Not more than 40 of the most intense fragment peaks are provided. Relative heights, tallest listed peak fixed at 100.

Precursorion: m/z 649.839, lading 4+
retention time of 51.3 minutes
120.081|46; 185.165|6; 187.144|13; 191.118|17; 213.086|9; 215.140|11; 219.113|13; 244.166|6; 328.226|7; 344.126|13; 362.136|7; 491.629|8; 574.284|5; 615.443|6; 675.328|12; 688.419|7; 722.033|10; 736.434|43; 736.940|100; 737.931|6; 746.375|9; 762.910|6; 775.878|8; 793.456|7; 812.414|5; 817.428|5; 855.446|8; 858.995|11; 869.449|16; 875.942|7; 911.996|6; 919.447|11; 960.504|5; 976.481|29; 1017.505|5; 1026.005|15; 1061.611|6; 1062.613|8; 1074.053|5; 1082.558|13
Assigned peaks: none
Possible sequences: unidentified
Measured neutral mass: 2595.327 Da

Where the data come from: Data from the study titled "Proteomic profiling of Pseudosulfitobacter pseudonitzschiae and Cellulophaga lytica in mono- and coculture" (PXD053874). Species in the dataset: Cellulophaga lytica and Pseudosulfitobacter pseudonitzschiae. Sample details: material: cells from agar colonies; medium: RMAR agar (1.2% agar). The enzyme used for digestion was trypsin. These are HCD spectra acquired on Orbitrap Exploris 480.